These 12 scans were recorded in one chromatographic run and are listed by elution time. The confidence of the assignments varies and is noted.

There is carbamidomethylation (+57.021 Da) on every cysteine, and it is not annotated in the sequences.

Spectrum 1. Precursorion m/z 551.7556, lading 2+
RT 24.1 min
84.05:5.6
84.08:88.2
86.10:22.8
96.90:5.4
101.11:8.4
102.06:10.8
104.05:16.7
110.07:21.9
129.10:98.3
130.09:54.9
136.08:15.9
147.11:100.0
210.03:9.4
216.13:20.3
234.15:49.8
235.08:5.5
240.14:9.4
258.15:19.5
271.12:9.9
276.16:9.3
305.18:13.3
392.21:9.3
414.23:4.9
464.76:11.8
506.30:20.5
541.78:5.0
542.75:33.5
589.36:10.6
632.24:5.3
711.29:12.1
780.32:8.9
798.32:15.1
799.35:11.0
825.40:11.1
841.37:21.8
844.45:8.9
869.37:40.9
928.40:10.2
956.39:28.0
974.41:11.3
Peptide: MREMYSASK
Confidence: near certain
Lower-ranked matches: none in contention
Intensity explained: 76%; Cleavages seen: 4 of 8
Labelled peaks:
84.05 E-H2O immonium
84.08 K-NH3 immonium
101.11 K immonium
102.06 E immonium
104.05 M immonium
129.10 y1-H2O
130.09 y1-NH3
136.08 Y immonium
147.11 y1
216.13 y2-H2O
234.15 y2
271.12 b2-NH3
305.18 y3
392.21 y4
542.75 precursor-H2O++
711.29 b5
780.32 b6-H2O
798.32 b6
841.37 a7
869.37 b7
956.39 b8

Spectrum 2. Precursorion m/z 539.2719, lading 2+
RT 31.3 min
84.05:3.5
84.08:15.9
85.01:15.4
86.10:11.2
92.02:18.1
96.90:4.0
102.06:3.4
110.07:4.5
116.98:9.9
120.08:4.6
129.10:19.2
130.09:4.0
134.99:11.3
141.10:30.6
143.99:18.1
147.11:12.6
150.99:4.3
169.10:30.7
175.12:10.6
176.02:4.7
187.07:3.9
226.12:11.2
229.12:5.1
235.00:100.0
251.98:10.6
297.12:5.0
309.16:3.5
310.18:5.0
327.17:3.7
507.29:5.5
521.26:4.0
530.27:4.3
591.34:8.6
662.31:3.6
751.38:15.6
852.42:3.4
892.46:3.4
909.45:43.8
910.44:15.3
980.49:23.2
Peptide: PAGTCTTLTR
Confidence: near certain
Lower-ranked matches: none in contention
Intensity explained: 39%; Cleavages seen: 6 of 9
Labelled peaks:
86.10 L/I immonium
141.10 a2
169.10 b2
175.12 y1
226.12 b3
309.16 b4-H2O
327.17 b4
530.27 precursor-H2O++
591.34 y5
751.38 y6
852.42 y7
909.45 y8
980.49 y9

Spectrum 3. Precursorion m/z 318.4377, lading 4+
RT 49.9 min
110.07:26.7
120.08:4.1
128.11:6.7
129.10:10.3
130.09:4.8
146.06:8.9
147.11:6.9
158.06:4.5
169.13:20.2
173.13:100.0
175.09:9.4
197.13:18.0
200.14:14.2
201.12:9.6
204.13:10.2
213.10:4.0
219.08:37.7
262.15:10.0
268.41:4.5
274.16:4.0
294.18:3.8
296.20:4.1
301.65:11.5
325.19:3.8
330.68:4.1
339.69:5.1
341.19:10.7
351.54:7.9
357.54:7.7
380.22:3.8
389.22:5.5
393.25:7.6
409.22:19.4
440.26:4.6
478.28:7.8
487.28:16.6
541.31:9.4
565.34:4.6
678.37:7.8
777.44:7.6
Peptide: SLPPVVHTVHGK
Confidence: near certain
Lower-ranked matches: none in contention
Intensity explained: 71%; Cleavages seen: 9 of 11
Labelled peaks:
110.07 H immonium
129.10 y1-H2O
130.09 y1-NH3
147.11 y1
169.13 internal-PV-CO
173.13 a2
197.13 internal-PV
201.12 b2
204.13 y2
262.15 y5-H2O++
268.41 y10++++
294.18 internal-PPV
296.20 internal-PVV
325.19 y9+++
330.68 y6-H2O++
339.69 y6++
341.19 y3
357.54 y10+++
380.22 y7-H2O++
389.22 y7++
393.25 internal-PPVV
440.26 y4
478.28 y9-H2O++
487.28 y9++
541.31 y5
678.37 y6
777.44 y7

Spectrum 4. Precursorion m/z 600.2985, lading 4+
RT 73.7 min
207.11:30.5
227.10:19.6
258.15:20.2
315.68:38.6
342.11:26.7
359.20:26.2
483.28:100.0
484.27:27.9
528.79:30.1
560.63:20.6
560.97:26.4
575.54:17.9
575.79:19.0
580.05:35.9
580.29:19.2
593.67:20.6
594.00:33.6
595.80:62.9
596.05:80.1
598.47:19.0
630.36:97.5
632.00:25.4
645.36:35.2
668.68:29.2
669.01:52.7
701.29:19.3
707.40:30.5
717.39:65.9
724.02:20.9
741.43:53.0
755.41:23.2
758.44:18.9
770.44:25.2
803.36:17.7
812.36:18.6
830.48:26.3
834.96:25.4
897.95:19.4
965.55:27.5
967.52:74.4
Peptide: QTM(+15.99)QVDEHARPQ(+0.98)TTLEQLQK
Confidence: likely
Lower-ranked matches: none in contention
Labelled peaks:
258.15 y2-NH3
560.63 y14+++
560.97 y14+++ M+1
595.80 precursor-H2O++++
596.05 precursor-NH3++++
632.00 y16+++
645.36 y5
701.29 b6-H2O
707.40 y12++
758.44 y6
812.36 b14-NH3++
897.95 y15++

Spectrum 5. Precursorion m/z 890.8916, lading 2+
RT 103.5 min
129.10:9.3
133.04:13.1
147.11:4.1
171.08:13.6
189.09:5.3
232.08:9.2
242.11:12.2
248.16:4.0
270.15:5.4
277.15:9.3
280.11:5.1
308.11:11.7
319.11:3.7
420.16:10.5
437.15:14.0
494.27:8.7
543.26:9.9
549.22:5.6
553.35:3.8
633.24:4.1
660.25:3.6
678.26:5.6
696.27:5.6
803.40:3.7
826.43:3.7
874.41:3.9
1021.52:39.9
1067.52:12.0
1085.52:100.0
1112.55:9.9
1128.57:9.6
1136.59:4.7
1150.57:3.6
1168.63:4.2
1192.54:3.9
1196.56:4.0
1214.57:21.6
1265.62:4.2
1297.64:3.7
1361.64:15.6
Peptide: TSACFEPSLDYM(+31.99)VTK
Confidence: toss-up
Lower-ranked matches: none in contention
Labelled peaks:
129.10 y1-H2O
133.04 C(cam) immonium
147.11 y1
171.08 b2-H2O
189.09 b2
232.08 internal-AC
242.11 b3-H2O
248.16 y2
280.11 internal-CF-CO
308.11 internal-CF
319.11 internal-SAC
420.16 b4
437.15 internal-CFE
543.26 y9++
549.22 b5-H2O
678.26 b6-H2O
696.27 b6
1067.52 y9-H2O
1085.52 y9
1196.56 y10-H2O
1214.57 y10
1361.64 y11

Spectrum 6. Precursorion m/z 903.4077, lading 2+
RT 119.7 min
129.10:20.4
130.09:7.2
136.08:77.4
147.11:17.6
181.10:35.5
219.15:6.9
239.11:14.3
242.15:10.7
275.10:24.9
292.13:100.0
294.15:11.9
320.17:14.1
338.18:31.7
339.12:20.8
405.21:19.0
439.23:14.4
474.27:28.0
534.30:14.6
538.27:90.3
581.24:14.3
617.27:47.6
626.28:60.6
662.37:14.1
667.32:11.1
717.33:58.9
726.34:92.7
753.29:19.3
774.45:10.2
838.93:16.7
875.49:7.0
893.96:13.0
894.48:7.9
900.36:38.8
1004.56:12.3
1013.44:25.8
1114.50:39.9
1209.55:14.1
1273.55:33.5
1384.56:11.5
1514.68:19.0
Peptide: YQLQSQ(+0.98)ENFEPFM(+15.99)K
Confidence: toss-up
Lower-ranked matches: YQLQSQEN(+0.98)FEPFM(+15.99)K [long shot]
These differ only in where the modification sits.
Labelled peaks (best match):
129.10 y1-H2O
130.09 y1-NH3
136.08 Y immonium
147.11 y1
275.10 b2-NH3
292.13 b2
294.15 y2
405.21 b3
474.27 y4-CH4SO
538.27 y4
667.32 y5
1273.55 y10
1384.56 y11-NH3
1514.68 y12

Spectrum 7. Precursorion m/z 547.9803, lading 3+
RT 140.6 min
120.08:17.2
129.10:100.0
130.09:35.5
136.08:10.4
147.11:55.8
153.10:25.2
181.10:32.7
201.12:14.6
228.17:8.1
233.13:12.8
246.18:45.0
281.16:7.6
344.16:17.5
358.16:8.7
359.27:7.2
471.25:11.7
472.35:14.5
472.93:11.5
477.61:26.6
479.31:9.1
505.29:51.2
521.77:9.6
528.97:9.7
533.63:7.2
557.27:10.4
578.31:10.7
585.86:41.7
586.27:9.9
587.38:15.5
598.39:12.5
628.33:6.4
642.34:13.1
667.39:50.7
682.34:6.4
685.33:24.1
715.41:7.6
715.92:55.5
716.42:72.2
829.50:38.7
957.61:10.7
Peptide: GAT(-18.01)PYGGVKLEDLIVK
Confidence: very likely
Lower-ranked matches: none in contention
Intensity explained: 86%; Cleavages seen: 14 of 15
Labelled peaks:
129.10 y1-H2O
130.09 y1-NH3
136.08 Y immonium
147.11 y1
153.10 internal-T(-18.01)P-CO
181.10 internal-T(-18.01)P
228.17 y2-H2O
246.18 y2
344.16 internal-T(-18.01)PY
358.16 internal-LED
359.27 y3
471.25 internal-LEDL
472.35 y4
477.61 y13+++
479.31 y8++
505.29 y14+++
528.97 y15+++
585.86 y11++
586.27 b7
587.38 y5
642.34 b13++
667.39 y12++
685.33 b8
715.92 y13++
716.42 y6
829.50 y7
957.61 y8

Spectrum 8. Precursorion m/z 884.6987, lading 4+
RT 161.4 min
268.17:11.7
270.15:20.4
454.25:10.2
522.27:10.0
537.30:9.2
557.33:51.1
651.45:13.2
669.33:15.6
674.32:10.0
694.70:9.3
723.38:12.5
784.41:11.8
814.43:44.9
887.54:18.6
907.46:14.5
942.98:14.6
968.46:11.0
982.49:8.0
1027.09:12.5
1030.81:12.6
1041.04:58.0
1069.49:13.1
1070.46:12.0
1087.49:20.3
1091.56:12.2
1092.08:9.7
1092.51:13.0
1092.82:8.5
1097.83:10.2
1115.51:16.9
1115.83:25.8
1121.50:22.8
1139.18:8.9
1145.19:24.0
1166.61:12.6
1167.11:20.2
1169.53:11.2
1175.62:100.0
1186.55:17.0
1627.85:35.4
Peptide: ATSDWLNANNVPATPVAWPSQEGQNPSLSSIRK
Confidence: very likely
Lower-ranked matches: none in contention
Intensity explained: 59%; Cleavages seen: 9 of 32
Labelled peaks:
268.17 internal-VPA
270.15 internal-PAT
454.25 internal-PVAW
537.30 internal-PATPVA
674.32 b6
814.43 y15++
887.54 y8
907.46 y16++
942.98 y17++
1041.04 y19++
1070.46 b10-NH3
1087.49 b10
1091.56 y20++
1166.61 y22-H2O++
1167.11 y22-NH3++
1169.53 b11-NH3
1175.62 y22++
1186.55 b11
1627.85 y15

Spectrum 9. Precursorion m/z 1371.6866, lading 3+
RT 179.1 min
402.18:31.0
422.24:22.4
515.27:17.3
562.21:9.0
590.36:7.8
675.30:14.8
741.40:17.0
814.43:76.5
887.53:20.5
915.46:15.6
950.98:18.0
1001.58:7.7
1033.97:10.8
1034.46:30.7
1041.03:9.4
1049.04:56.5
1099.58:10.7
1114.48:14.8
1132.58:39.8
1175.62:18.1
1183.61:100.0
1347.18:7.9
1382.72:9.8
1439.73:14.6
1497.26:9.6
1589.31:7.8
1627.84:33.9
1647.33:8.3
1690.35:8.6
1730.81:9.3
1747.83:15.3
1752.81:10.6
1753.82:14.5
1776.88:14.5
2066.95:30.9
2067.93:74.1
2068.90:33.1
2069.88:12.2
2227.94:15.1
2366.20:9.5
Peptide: LFATEATSDWLNANNVPATPVAW(+15.99)PSQEGQNPSLSSIRK
Confidence: toss-up
Lower-ranked matches: none in contention
Labelled peaks:
590.36 y5
814.43 y15++
887.53 y8
915.46 y16++
950.98 y17++
1001.58 y9
1049.04 y19++
1099.58 y20++
1183.61 y22++
1347.18 y25++
1382.72 y26++
1439.73 y27++
1589.31 y29++
1627.84 y15
1690.35 y31++
1730.81 b16-NH3
1747.83 b16
2366.20 y22

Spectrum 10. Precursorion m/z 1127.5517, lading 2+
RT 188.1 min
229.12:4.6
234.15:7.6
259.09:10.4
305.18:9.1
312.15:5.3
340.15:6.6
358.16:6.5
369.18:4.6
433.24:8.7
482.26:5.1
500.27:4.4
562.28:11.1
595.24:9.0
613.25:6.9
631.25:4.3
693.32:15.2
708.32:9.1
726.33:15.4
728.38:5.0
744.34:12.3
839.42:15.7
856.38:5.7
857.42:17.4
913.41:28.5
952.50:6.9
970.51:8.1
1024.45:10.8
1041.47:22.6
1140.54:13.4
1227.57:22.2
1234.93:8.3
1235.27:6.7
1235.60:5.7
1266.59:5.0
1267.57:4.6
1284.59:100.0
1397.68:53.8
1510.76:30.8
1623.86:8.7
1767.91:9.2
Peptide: EEVEGSLLLGSVQGYMEQASK
Confidence: near certain
Lower-ranked matches: none in contention
Intensity explained: 88%; Cleavages seen: 17 of 20
Labelled peaks:
229.12 internal-EV
234.15 y2
259.09 b2
305.18 y3
340.15 b3-H2O
358.16 b3
433.24 y4
562.28 y5
613.25 b6-H2O
631.25 b6
693.32 y6
726.33 b7-H2O
744.34 b7
839.42 b8-H2O
856.38 y7
857.42 b8
913.41 y8
952.50 b9-H2O
970.51 b9
1024.45 y9-NH3
1041.47 y9
1140.54 y10
1227.57 y11
1266.59 y12-H2O
1267.57 y12-NH3
1284.59 y12
1397.68 y13
1510.76 y14
1623.86 y15
1767.91 y17

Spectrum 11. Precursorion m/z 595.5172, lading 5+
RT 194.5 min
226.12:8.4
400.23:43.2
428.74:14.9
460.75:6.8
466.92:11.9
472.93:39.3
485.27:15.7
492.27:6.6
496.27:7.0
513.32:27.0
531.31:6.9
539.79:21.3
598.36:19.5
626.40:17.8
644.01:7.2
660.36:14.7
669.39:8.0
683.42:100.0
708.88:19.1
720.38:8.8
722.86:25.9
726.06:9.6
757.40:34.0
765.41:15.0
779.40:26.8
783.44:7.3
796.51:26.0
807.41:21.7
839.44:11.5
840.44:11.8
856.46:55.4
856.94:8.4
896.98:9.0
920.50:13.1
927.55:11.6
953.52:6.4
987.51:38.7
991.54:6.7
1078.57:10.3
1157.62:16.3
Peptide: KVADALANAAGHLD(-18.01)DLPGALSALSDLHAHK
Confidence: long shot
Lower-ranked matches: KVADALANAAGHLDD(-18.01)LPGALSALSDLHAHK [long shot]
These differ only in where the modification sits.
Labelled peaks (best match):
226.12 internal-PGA
460.75 y8++
472.93 y14+++
485.27 b5
492.27 y4
496.27 y9++
539.79 y10++
598.36 b6
660.36 y13++
669.39 b7
708.88 y14++
720.38 y6
722.86 b15++
779.40 b16++
783.44 b8
807.41 y7
920.50 y8
987.51 y19-H2O++
991.54 y9
1078.57 y10

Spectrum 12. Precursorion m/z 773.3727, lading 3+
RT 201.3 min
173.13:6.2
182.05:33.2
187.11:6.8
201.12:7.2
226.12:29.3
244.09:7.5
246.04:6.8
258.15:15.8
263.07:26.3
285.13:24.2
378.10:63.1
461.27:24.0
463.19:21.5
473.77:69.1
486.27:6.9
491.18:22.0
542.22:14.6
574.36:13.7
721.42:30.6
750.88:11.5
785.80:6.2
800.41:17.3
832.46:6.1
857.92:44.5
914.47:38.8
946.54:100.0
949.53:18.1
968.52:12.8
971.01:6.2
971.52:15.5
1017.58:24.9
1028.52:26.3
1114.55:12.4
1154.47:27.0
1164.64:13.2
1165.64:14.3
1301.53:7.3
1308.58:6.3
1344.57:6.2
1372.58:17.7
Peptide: DM(+15.99)DLIDVNEAFAPQFLSVQK with a sodium ion in place of a proton (+21.982 Da); the site is not settled
Confidence: very likely
Lower-ranked matches: none in contention
Labelled peaks:
173.13 internal-LS-CO
187.11 internal-SV
201.12 internal-LS
226.12 internal-PQ
258.15 y2-NH3
263.07 b2
378.10 b3
461.27 y4
463.19 a4
473.77 y8++
486.27 internal-PQFL
491.18 b4
574.36 y5
721.42 y6
750.88 y13++
800.41 y14++
832.46 y7-NH3
857.92 y15++
914.47 y16++
946.54 y8
971.01 y17++
1017.58 y9
1028.52 y18++
1154.47 b10
1164.64 y10
1165.64 y10 M+1
1301.53 b11
1344.57 a12
1372.58 b12

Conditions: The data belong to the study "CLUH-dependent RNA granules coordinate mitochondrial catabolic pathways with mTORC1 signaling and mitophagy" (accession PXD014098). The sample comes from Mus musculus. Recorded for this sample: material: primary hepatocytes; genotype: liver-specific Cluh knockout. The proteins had been digested by trypsin. Acquired on Q Exactive with HCD.